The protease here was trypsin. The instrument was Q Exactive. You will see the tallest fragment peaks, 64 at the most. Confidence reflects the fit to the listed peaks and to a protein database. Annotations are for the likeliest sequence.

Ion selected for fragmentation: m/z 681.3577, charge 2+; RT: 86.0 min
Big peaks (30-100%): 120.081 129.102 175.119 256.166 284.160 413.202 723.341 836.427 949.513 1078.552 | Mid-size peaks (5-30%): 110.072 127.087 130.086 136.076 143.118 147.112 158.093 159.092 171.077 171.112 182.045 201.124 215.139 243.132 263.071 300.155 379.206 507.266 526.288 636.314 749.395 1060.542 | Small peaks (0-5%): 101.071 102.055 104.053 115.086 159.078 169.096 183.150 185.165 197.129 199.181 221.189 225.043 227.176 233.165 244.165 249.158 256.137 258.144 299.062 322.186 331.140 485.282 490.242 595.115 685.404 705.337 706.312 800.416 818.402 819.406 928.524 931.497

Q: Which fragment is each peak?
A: 175.119 is y1 +R | 322.186 is y2 +F | 379.206 is y3 +G | 507.266 is y4 +Q | 636.314 is y5 +E | 723.341 is y6 +S | 836.427 is y7 +L | 949.513 is y8 +L | 1078.552 is y9 +E | 171.077 is b2 +[+42.0106]-AG | 284.160 is b3 +L | 413.202 is b4 +E | 526.288 is b5 +L | 158.093 is y1-NH3 | 490.242 is y4-NH3 | 705.337 is y6-H2O | 706.312 is y6-NH3 | 819.406 is y7-NH3 | 931.497 is y8-H2O | 1060.542 is y9-H2O | 256.166 is a3 | 143.118 is GL-CO internal | 171.112 is GL internal | 199.181 is LL-CO internal | 201.124 is LS internal | 215.139 is LE-CO internal | 227.176 is LL internal | 243.132 is LE internal | 300.155 is GLE internal | 101.071 is Imm-Q | 102.055 is Imm-E | 120.081 is Imm-F

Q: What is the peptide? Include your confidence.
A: [+42.0106]-AGLELLSEQGFR
Confidence in the match: 99%
Runners-up: -

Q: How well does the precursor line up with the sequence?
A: The calculated m/z equals 681.3566; accordingly, the error equals +1.6 ppm.